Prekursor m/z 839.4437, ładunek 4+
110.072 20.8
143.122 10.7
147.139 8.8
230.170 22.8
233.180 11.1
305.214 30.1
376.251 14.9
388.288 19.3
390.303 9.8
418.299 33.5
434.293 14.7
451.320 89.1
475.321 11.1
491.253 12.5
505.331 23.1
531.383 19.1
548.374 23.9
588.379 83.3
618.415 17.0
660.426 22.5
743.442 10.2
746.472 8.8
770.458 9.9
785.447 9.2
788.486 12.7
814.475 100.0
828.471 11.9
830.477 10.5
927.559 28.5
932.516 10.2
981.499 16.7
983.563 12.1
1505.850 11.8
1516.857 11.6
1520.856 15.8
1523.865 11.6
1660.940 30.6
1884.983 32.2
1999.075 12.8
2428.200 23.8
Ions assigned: 451.320 (y1); 588.379 (y2); 814.475 (y4); 927.559 (y5); 418.299 (b1); 531.383 (b2); 660.426 (b3); 788.486 (b4); 770.458 (b7^2+); 1884.983 (b10); 2428.200 (b15); 434.293 (y1-NH3); 390.303 (a1); 110.072 (imm H); 305.214 (tag ion)
Likeliest peptide: [TMTpro]-LLEQW[Trp->Kynurenin]EK[TMTpro]DDDIEEGDLPEHK[TMTpro] (85%)
Formula: C129[13C]21H235N29[15N]6O50
Theoretical neutral mass: 3353.7449 Da
Precursor error: +0.2 ppm
Backbone bonds with an ion: 10 of 19
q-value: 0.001
From protein: LRP chaperone MESD (Mesd, Q9ERE7)
Position in protein: 57-76
Organism: Mus musculus
Neutral mass: 3353.746 Da
Order taken from the database: W5-K7, I11-D15, P17-E18

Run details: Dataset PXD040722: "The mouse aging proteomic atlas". Material from Mus musculus was analysed. Sample details: strain: C57BL/6J; genotype: wild type; mixed in run: ages 6, 15, 24 and 30 months. Digestion of the proteins employed trypsin. Acquisition instrument: Orbitrap Fusion Lumos.